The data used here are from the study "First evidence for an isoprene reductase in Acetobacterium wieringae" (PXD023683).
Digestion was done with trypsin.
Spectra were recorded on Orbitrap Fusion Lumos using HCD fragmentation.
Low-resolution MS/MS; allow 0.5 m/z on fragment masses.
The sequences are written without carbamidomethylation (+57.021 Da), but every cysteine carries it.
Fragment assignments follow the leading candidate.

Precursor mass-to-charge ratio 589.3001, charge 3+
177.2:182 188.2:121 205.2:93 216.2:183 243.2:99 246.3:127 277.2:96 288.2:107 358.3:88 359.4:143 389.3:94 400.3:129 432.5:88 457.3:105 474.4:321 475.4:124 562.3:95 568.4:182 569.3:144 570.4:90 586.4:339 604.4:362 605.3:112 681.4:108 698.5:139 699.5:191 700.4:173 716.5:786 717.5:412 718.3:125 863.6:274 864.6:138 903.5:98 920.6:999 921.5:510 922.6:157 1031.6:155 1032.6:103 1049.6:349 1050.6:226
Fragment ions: 246.3 [y(2) +VK], 359.4 [y(3) +L], 474.4 [y(4) +D], 716.5 [y(6) +EI], 863.6 [y(7) +F], 432.5 [y(7)^2], 920.6 [y(8) +G], 1049.6 [y(9) +E], 216.2 [b(2) +NT], 604.4 [b(6)], 903.5 [b(9) +IEG], 698.5 [y(6)-18], 1031.6 [y(9)-18], 400.3 [b(4)-18], 586.4 [b(6)-18], 188.2 [a(2)], 457.3 [b(5)-18 or y(4)-17], 699.5 [b(7)-18 or y(6)-17], 605.3 [b(6) iso1], 864.6 [y(7) iso1], 921.5 [y(8) iso1], 1032.6 [y(9)-18 iso1]
Proposed peptide: NTTTGEIEGFEIDLVK (confidence 0.99)
PTMs: none
Chemical formula: C77H124N18O29
Precursor error: +0.2 ppm
Intensity explained: 69%
Order not shown by the fragments: N1-T2, T3-E6, E11-I12, V15-K16